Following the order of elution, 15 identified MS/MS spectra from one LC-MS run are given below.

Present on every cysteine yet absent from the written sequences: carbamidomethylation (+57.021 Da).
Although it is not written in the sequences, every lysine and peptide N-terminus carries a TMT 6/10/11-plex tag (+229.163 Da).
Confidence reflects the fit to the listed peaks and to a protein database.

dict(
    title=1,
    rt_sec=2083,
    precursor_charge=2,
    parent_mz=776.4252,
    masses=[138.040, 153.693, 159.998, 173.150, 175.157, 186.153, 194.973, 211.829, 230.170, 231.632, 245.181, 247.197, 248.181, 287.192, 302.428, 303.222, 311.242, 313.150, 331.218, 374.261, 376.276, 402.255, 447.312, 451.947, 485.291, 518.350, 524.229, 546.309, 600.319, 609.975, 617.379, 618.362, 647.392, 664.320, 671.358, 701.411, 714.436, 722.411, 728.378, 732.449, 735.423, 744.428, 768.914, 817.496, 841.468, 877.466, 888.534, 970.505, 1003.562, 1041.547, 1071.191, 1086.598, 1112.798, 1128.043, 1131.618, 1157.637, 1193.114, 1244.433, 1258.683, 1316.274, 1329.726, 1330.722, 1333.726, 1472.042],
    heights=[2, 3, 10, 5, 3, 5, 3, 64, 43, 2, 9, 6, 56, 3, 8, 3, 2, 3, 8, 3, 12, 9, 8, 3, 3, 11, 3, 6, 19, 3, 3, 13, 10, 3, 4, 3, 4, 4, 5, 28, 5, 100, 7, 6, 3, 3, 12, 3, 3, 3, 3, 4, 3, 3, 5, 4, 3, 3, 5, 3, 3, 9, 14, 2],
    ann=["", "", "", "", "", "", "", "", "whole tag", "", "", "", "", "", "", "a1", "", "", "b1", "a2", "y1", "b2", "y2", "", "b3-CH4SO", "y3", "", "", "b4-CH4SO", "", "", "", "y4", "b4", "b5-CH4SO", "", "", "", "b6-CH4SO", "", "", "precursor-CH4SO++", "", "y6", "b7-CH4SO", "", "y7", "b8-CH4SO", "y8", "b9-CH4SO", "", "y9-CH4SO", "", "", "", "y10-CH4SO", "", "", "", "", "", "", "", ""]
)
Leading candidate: TAM[+15.9949]DAGIEAAK
Estimated probability: 0.90
Alternative assignments: n/a
Modifications: oxidation on M3
Calculated mass: 1550.8380 Da
Precursor mass error: -1.4 ppm
Neutral mass: 1550.836 Da

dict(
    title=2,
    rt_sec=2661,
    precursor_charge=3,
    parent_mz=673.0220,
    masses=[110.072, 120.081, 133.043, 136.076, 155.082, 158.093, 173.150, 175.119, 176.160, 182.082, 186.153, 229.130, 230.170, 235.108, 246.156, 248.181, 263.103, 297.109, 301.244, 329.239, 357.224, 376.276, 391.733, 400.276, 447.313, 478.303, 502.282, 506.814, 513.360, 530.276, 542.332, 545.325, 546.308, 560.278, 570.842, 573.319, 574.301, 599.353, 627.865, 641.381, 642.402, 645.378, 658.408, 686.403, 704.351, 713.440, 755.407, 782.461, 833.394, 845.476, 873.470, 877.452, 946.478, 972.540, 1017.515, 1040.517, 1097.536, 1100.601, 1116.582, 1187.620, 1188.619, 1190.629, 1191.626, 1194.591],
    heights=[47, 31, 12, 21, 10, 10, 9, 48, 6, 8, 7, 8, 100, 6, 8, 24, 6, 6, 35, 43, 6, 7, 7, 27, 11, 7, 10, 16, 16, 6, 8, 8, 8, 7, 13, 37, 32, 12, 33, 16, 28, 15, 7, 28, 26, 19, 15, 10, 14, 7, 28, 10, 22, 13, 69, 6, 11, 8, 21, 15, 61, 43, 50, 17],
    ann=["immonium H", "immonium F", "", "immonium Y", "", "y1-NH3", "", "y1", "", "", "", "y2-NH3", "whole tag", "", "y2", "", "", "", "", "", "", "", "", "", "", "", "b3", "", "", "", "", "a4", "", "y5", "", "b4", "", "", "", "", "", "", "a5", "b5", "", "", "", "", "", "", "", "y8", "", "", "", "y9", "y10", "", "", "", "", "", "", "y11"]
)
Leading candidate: NASAIHPGYGFLAENAR
Estimated probability: 0.99
Alternative assignments: n/a
Modifications: only the fixed ones
Calculated mass: 2016.0380 Da
Precursor mass error: +3.0 ppm
Neutral mass: 2016.044 Da
Probably co-isolated: VALEACVQAR (2+, m/z 673.38): b2 400.276, b3 513.360, b4 642.402, y6 704.351, b5 713.440, y7 833.394, b6 873.470, y8 946.478, b7 972.540, y9 1017.515, b8 1100.601

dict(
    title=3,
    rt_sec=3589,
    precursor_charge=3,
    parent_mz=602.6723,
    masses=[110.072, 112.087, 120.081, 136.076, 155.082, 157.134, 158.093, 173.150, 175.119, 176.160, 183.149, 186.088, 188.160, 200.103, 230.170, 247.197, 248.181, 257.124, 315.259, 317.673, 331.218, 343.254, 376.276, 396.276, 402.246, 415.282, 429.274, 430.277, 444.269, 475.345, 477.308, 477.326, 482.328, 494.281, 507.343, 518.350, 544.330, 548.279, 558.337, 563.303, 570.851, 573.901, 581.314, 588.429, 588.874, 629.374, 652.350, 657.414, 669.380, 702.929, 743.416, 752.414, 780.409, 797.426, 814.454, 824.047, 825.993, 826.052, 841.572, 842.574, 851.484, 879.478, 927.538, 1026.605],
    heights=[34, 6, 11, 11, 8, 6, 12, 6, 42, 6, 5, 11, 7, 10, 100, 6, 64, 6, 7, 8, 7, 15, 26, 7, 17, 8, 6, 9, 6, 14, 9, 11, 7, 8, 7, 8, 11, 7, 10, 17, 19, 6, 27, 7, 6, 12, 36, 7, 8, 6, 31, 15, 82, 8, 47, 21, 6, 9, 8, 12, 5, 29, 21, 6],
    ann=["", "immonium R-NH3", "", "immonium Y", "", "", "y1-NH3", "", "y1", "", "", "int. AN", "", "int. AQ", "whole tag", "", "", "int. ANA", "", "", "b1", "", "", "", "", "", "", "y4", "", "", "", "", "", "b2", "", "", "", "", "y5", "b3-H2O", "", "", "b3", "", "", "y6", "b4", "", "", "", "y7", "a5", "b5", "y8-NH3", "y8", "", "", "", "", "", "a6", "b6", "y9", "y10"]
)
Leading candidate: TYSAQVIANAQALAR
Estimated probability: 0.99
Alternative assignments: n/a
Modifications: only the fixed ones
Calculated mass: 1804.9998 Da
Precursor mass error: -2.6 ppm
Neutral mass: 1804.995 Da

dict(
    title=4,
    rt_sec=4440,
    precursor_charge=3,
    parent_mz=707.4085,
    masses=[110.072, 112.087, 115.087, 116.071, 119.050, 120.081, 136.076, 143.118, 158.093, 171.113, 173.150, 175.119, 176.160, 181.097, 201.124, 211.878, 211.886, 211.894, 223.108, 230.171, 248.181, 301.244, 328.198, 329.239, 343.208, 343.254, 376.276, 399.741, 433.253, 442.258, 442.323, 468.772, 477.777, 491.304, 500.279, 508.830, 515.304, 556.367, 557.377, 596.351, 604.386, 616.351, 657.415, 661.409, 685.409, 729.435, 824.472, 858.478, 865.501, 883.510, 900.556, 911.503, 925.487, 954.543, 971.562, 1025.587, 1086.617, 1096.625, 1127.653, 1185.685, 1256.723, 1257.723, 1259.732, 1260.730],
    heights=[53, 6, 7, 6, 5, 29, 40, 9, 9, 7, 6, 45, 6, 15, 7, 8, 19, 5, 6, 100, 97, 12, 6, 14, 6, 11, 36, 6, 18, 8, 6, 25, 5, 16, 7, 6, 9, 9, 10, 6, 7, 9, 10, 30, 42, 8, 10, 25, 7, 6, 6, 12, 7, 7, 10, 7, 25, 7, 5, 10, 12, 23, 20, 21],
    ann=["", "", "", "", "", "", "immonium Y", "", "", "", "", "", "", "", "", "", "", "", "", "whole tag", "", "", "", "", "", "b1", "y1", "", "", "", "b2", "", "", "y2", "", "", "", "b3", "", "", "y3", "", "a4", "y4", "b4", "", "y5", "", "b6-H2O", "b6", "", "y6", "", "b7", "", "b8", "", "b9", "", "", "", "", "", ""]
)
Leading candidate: IVNEPTAAALSYGLDK
Estimated probability: 0.99
Alternative assignments: n/a
Modifications: only the fixed ones
Calculated mass: 2119.1931 Da
Precursor mass error: +5.0 ppm
Neutral mass: 2119.204 Da
Probably co-isolated: VGETIEIVGLR (2+, m/z 707.93): y1 175.119, b3 515.304, y5 557.377, b4 616.351, b5 729.435, b6 858.478, y8 900.556, b7 971.562, y10 1086.617, b9 1127.653

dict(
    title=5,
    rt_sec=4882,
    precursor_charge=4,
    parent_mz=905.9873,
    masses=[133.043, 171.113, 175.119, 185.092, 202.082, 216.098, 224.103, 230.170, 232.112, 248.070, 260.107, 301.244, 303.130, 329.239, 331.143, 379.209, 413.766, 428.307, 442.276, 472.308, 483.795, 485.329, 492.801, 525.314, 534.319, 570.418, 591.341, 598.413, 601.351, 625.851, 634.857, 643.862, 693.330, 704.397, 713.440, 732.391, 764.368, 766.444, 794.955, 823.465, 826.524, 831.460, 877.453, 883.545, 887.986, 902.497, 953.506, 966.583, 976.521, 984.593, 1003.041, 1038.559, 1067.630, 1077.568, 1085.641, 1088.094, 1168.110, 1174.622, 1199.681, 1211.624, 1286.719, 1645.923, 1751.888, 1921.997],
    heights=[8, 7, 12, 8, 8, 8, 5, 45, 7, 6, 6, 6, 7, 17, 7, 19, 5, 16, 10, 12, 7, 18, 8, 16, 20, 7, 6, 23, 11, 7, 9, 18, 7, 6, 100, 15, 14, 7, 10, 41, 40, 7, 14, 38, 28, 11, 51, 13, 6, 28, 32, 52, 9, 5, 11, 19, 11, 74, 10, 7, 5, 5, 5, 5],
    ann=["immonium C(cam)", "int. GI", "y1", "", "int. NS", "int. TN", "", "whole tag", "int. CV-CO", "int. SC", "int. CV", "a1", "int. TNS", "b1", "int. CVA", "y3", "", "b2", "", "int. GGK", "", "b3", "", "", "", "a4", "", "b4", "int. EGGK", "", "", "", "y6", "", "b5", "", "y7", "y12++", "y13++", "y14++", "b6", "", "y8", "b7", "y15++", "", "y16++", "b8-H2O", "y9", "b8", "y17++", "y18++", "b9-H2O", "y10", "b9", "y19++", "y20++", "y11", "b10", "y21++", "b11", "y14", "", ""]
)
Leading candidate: VVGIDLGTTNSCVAVMEGGKPTVIANAEGFR
Estimated probability: 0.99
Alternative assignments: n/a
Modifications: only the fixed ones
Calculated mass: 3619.9108 Da
Precursor mass error: +2.6 ppm
Neutral mass: 3619.920 Da

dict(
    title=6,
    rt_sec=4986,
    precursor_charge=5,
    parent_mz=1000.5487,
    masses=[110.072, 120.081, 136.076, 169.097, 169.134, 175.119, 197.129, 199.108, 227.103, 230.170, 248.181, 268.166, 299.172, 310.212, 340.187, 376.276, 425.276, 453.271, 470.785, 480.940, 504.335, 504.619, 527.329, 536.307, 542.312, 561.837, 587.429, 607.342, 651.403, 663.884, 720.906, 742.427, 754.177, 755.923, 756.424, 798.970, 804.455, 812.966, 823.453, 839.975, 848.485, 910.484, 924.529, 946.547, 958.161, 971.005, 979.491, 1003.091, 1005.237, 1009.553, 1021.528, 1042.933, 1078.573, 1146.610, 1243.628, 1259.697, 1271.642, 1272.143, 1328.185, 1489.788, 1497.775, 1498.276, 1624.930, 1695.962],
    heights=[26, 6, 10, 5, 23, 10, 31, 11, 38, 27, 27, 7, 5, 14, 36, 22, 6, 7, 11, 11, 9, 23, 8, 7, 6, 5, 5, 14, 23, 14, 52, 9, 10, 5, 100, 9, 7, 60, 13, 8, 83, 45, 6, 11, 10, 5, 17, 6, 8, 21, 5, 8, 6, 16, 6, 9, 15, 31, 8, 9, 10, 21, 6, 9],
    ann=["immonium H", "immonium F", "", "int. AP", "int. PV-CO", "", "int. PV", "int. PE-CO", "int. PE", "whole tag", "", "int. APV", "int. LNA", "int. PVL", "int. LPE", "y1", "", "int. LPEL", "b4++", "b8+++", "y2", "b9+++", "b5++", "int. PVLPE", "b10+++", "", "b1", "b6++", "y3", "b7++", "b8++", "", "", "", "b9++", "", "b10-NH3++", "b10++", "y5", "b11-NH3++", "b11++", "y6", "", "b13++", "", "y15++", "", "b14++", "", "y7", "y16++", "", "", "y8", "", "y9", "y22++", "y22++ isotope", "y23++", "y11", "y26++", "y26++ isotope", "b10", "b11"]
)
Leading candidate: KHSEICLNALAPVLPELIGGSADLTHSNLTELHVSGDFQK
Estimated probability: 0.99
Alternative assignments: n/a
Modifications: only the fixed ones
Calculated mass: 4997.6893 Da
Precursor mass error: +3.6 ppm
Neutral mass: 4997.707 Da

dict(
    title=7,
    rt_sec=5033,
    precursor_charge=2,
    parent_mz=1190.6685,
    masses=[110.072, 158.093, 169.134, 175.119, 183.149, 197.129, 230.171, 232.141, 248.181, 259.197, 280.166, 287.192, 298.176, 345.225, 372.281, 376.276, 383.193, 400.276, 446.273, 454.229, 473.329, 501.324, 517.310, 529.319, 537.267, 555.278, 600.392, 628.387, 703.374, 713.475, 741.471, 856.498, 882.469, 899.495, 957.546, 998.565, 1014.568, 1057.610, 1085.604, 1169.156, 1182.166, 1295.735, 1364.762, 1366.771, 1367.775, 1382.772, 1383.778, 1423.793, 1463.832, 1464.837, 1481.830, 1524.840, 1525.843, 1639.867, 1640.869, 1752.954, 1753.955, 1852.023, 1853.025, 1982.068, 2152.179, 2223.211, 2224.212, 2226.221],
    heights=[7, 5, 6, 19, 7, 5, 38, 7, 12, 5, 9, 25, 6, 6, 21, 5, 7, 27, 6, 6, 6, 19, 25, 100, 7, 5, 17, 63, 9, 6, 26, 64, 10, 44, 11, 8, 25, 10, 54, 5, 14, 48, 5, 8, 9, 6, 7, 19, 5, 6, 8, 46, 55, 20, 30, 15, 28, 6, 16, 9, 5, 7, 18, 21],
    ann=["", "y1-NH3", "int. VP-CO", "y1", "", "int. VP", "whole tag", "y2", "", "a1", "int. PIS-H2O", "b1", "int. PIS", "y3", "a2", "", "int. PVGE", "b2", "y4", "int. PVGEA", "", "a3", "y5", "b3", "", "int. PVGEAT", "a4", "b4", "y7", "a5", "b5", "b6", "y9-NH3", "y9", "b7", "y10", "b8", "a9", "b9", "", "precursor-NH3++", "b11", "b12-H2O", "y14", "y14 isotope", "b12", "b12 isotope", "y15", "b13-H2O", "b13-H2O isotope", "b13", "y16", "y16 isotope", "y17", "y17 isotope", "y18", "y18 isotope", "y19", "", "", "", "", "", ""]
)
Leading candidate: GLEVIDTGAPISVPVGEATLGR
Estimated probability: 0.99
Alternative assignments: n/a
Modifications: only the fixed ones
Calculated mass: 2379.3212 Da
Precursor mass error: +0.5 ppm
Neutral mass: 2379.322 Da

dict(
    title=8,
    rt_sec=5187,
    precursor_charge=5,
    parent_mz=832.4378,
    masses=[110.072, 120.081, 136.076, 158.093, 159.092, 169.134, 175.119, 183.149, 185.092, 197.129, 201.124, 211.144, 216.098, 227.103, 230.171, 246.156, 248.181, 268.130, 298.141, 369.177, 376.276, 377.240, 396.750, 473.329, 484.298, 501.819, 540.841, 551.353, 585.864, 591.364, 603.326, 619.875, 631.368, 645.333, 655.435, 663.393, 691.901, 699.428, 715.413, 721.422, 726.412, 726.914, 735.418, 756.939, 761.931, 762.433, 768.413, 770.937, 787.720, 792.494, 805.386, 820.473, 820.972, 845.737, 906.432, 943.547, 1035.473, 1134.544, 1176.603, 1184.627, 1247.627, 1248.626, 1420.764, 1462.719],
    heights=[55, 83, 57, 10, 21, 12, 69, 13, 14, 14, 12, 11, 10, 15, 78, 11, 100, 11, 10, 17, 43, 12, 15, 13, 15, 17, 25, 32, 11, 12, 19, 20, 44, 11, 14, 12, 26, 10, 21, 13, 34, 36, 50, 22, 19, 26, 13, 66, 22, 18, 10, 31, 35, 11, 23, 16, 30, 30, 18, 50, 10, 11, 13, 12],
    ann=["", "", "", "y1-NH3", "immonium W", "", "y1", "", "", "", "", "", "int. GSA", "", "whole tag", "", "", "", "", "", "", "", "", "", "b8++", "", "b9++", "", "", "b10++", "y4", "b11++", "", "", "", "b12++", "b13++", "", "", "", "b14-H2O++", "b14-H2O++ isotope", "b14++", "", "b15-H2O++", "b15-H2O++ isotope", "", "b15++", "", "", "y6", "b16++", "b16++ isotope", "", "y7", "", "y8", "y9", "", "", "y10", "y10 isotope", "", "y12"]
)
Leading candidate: TRPGVGVAITGSGSAVPSTTLSNDQLSQLVETSDEWIR
Estimated probability: 0.90
Alternative assignments: n/a
Modifications: only the fixed ones
Calculated mass: 4157.1443 Da
Precursor mass error: +2.0 ppm
Neutral mass: 4157.153 Da

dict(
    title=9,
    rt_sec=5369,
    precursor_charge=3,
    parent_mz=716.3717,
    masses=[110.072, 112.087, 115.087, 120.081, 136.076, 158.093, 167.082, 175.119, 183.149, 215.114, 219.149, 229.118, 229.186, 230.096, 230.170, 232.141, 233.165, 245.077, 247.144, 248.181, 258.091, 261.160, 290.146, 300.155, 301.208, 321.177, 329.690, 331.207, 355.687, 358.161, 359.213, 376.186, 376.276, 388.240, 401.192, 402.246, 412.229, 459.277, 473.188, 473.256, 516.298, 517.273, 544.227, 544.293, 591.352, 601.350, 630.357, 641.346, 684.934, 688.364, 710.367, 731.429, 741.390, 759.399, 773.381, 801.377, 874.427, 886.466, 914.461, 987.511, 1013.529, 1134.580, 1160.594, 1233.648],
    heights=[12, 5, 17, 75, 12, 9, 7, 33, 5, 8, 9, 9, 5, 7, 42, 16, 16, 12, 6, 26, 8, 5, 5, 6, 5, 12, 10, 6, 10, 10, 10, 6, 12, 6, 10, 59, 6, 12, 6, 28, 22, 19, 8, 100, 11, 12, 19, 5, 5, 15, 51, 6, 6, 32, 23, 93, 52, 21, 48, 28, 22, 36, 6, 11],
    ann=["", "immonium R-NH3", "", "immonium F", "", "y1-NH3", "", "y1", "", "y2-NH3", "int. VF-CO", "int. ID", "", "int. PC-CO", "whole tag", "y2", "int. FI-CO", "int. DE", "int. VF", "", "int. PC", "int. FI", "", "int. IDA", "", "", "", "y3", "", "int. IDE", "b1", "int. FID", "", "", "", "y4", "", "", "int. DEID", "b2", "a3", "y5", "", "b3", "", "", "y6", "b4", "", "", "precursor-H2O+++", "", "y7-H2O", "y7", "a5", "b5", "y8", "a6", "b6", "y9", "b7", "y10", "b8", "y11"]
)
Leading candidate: ENAPCIVFIDEIDAVGR
Estimated probability: 0.99
Alternative assignments: n/a
Modifications: only the fixed ones
Calculated mass: 2146.0931 Da
Precursor mass error: +0.1 ppm
Neutral mass: 2146.093 Da

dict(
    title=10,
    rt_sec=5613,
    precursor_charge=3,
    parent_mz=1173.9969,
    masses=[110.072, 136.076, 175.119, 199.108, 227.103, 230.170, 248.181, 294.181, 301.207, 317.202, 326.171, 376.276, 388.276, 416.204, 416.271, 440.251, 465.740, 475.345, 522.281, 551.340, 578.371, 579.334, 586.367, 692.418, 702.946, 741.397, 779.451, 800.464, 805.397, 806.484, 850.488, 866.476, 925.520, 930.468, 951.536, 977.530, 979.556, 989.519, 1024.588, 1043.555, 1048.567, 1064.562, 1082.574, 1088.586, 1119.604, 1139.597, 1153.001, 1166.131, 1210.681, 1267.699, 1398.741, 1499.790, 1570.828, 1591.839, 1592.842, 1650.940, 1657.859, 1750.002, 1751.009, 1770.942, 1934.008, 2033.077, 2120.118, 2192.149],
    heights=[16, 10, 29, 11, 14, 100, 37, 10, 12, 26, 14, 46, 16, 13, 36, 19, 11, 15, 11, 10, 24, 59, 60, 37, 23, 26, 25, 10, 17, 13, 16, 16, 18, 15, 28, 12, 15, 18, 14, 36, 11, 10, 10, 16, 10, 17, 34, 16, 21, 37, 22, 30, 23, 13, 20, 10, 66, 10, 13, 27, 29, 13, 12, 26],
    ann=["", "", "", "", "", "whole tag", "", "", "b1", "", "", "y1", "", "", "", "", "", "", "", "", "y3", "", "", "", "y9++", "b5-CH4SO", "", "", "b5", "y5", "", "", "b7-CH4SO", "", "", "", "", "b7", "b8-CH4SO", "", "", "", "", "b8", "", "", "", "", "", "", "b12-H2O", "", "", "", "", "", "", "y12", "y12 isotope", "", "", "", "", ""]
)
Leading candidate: AM[+15.9949]LEDIAVLTGGQLITEDAGLKLDTTK
Estimated probability: 0.90
Alternative assignments: n/a
Modifications: oxidation on M2
Calculated mass: 3518.9726 Da
Precursor mass error: -1.1 ppm
Neutral mass: 3518.969 Da

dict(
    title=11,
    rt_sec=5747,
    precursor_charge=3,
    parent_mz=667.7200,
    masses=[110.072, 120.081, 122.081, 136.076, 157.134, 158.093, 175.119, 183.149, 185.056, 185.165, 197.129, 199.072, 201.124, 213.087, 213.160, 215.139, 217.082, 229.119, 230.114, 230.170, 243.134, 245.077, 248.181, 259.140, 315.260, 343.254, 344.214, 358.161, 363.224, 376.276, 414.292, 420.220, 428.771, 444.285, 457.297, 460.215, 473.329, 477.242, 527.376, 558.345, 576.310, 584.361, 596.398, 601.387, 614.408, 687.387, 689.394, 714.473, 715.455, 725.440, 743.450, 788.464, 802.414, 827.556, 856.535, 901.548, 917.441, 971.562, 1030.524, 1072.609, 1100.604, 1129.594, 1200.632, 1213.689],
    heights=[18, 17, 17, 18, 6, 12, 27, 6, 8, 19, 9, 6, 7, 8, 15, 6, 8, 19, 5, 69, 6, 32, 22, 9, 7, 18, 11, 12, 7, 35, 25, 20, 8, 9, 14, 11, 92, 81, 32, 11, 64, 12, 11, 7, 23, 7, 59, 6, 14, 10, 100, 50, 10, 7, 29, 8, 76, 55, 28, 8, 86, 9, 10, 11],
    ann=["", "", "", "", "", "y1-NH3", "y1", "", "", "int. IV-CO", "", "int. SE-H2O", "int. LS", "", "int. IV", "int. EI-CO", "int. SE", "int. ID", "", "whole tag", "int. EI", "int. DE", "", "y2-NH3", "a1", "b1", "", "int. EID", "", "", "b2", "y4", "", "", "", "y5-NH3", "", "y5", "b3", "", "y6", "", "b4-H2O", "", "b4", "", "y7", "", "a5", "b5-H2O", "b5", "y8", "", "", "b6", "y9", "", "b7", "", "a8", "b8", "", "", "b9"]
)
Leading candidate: LALSEIDEIVLVGGSTR
Estimated probability: 0.99
Alternative assignments: n/a
Modifications: only the fixed ones
Calculated mass: 2000.1357 Da
Precursor mass error: +1.3 ppm
Neutral mass: 2000.138 Da

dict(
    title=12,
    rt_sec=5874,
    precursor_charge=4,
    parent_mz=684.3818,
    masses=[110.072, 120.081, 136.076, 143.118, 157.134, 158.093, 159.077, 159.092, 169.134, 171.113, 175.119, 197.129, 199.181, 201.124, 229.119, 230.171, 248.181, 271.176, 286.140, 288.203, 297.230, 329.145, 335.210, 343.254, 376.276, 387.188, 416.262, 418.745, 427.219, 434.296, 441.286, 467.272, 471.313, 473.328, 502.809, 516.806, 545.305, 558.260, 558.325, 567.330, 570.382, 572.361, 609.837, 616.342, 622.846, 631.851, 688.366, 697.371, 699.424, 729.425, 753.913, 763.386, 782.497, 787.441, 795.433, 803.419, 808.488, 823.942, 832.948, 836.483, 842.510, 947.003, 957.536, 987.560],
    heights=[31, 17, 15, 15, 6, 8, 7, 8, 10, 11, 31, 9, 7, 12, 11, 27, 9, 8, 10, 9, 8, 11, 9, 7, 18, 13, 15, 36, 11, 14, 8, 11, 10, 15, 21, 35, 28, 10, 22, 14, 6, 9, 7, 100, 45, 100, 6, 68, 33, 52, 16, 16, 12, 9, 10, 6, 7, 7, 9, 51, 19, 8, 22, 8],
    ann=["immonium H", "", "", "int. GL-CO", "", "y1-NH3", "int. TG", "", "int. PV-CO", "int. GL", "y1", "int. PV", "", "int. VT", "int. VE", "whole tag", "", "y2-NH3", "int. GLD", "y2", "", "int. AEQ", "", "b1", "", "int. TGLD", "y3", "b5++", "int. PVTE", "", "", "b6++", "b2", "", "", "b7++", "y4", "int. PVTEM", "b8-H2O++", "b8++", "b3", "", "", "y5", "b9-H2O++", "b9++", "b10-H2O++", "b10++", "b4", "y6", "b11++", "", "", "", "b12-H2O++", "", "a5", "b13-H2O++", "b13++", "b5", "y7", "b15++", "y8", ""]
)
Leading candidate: IQVEHPVTEMITGLDLIAEQIR
Estimated probability: 0.99
Alternative assignments: n/a
Modifications: only the fixed ones
Calculated mass: 2733.4938 Da
Precursor mass error: +1.6 ppm
Neutral mass: 2733.498 Da
Probably co-isolated: AVTAPIVALSLAQAVAATR (3+, m/z 684.75): b4 572.361, b6 782.497, y8 787.441, y10 987.560

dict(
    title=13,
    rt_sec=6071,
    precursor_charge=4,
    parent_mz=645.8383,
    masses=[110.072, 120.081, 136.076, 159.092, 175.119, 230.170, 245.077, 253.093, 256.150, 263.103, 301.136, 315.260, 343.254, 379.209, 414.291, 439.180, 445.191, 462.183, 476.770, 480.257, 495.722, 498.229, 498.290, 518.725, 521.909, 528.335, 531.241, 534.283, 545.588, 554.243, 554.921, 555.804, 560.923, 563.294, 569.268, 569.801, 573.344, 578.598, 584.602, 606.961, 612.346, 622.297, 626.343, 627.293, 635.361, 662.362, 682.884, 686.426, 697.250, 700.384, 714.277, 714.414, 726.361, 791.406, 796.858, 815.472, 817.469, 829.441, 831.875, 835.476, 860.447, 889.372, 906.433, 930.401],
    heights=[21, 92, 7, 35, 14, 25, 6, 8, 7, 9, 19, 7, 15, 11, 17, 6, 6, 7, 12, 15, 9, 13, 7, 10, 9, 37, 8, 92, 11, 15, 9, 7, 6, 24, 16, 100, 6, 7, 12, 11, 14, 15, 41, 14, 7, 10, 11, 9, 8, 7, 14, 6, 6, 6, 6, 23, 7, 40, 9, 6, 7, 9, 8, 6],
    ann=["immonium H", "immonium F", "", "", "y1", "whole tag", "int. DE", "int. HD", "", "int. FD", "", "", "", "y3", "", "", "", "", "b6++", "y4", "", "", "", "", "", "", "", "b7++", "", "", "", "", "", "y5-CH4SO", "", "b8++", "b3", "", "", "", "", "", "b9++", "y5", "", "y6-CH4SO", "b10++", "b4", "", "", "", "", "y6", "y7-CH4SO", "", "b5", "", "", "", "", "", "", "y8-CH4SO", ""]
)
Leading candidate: EITLEHDALLVFDEVM[+15.9949]TGFR
Estimated probability: 0.95
Alternative assignments: n/a
Modifications: oxidation on M16
Calculated mass: 2579.3144 Da
Precursor mass error: +3.7 ppm
Neutral mass: 2579.324 Da

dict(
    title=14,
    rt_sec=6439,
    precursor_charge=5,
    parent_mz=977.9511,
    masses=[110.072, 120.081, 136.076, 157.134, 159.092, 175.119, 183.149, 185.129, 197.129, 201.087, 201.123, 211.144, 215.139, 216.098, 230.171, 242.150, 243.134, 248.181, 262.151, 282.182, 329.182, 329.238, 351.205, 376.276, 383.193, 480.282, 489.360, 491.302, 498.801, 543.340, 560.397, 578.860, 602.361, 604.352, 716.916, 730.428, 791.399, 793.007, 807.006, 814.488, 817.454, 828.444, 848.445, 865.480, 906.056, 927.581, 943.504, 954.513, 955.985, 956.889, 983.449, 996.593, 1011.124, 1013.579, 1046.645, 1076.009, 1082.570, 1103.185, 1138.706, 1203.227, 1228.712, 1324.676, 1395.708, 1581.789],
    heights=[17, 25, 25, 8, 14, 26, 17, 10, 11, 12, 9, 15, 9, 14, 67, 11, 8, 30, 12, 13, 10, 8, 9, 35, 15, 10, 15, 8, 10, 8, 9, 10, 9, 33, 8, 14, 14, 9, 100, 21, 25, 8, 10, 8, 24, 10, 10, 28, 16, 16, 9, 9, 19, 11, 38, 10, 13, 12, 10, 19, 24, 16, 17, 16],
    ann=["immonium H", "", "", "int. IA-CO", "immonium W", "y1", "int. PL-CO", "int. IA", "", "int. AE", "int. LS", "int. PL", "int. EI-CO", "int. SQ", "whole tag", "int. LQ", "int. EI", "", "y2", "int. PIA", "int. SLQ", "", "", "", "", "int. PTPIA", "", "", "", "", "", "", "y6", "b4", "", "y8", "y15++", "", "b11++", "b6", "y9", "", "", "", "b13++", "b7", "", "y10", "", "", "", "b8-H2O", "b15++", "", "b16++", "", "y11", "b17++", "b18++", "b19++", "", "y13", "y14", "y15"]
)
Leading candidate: TTATPLLSLQKPTPIALAEIEESLSQLWANQQHSGAGALVSR
Estimated probability: 0.90
Alternative assignments: n/a
Modifications: only the fixed ones
Calculated mass: 4884.6755 Da
Precursor mass error: +8.9 ppm
Neutral mass: 4884.719 Da

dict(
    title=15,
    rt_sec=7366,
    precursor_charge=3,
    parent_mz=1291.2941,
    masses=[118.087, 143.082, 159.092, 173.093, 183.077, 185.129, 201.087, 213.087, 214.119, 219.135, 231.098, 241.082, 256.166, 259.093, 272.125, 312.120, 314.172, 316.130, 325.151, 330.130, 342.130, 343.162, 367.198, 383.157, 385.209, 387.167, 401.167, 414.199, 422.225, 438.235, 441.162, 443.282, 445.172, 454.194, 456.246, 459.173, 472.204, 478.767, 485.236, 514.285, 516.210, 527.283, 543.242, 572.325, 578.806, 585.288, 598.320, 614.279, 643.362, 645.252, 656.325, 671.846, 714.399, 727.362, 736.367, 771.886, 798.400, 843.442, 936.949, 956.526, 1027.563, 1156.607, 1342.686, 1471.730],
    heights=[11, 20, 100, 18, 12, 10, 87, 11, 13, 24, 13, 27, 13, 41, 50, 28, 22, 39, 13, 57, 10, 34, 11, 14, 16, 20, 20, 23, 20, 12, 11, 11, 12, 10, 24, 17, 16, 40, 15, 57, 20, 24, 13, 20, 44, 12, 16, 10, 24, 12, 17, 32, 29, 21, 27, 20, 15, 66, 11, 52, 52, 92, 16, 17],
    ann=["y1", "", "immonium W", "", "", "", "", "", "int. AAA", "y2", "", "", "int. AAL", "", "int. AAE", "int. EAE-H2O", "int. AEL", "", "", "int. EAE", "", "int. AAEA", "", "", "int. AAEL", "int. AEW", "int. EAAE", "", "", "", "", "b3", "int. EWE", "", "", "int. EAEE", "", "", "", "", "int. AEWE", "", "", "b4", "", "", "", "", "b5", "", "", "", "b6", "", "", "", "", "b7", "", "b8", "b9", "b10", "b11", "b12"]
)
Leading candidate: AAAEAAELAEWEAEEAALAAAEAAAELAAAEAEEETV
Estimated probability: 0.90
Alternative assignments: n/a
Modifications: only the fixed ones
Calculated mass: 3870.8374 Da
Precursor mass error: +6.0 ppm
Neutral mass: 3870.860 Da

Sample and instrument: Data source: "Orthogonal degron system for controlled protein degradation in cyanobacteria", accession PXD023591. Taxonomy: Synechococcus elongatus PCC 7942 = FACHB-805. Acetone precipitation, TFE-assisted reduction/alkylation, trypsin/LysC digestion, C18 StageTip cleanup, TMT labelling and pooling; nanoLC C18 125-min gradient on Q Exactive HF-X, top-15 HCD DDA. Sample conditions: strain: PCC 7942; method: TMT labelling, nanoLC-MS/MS Q Exactive HF-X, HCD DDA; mixed conditions: uninduced, 2 h induced, 4 h induced degron system (3 replicates each). The proteins were cleaved with trypsin.